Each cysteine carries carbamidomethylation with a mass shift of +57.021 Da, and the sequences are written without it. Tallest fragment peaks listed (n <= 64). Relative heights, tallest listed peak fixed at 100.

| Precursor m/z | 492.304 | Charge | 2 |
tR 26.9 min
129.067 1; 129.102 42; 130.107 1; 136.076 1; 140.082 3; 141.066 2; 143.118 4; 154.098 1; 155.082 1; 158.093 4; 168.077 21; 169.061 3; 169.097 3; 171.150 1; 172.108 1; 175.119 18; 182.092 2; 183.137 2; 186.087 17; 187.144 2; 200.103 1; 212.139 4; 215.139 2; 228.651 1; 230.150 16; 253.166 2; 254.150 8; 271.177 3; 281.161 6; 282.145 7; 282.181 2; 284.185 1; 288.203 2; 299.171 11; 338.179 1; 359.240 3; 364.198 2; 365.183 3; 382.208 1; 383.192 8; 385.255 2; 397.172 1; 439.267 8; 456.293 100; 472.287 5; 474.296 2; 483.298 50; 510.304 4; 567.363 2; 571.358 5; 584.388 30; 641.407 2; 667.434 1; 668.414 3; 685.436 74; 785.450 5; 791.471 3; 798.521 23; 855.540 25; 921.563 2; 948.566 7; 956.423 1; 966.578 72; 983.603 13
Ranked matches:
* QKLASAPLR 70%
* REILSPLR 10%
Marked peaks (first sequence): y1-NH3 158.09 | y1 175.12 | b4-H2O++ 212.14 | y4++ 228.65 | y2-NH3 271.18 | internal APL 282.18 | y2 288.20 | y6-NH3++ 299.17 | y3 385.26 | y4-NH3 439.27 | y4 456.29 | precursor-H2O++ 483.30 | b5-H2O 510.30 | b8-H2O 791.47 | y8 855.54 | precursor 983.60

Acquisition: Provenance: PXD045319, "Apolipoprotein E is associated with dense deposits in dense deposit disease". Species of origin: Homo sapiens. Recorded for this sample: material: laser-microdissected glomeruli (FFPE kidney biopsy). Digested with trypsin.